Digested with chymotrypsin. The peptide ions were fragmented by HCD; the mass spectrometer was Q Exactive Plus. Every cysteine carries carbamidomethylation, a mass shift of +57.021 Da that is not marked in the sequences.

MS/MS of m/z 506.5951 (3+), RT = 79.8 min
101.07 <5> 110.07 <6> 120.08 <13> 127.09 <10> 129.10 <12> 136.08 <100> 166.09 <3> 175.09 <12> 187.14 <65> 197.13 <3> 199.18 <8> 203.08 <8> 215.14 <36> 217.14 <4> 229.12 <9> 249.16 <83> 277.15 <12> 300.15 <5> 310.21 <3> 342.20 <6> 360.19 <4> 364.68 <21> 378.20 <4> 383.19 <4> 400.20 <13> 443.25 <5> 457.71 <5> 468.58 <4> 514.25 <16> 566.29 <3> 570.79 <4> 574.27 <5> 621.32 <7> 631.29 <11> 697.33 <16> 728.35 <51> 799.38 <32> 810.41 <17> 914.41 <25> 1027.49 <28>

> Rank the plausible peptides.
YITIIDAPGHRDF, 0.99

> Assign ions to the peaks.
y1 at 166.09; y4 at 574.27; y5 at 631.29; y6 at 728.35; y6++ at 364.68; y7 at 799.38; y7++ at 400.20; y8 at 914.41; y8++ at 457.71; y9 at 1027.49; y9++ at 514.25; y10++ at 570.79; y11++ at 621.32; b2 at 277.15; b3 at 378.20; b3-H2O at 360.19; a2 at 249.16; int IT-CO at 187.14; int IT-H2O at 197.13; int IT at 215.14; int ID at 229.12; int IDA at 300.15; int IID at 342.20; int TIID at 443.25; imm H at 110.07; imm F at 120.08; imm Y at 136.08

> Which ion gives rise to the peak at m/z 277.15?
The ion observed at m/z 277.15 is b2. It represents the first 2 residues (YI), charge 1+.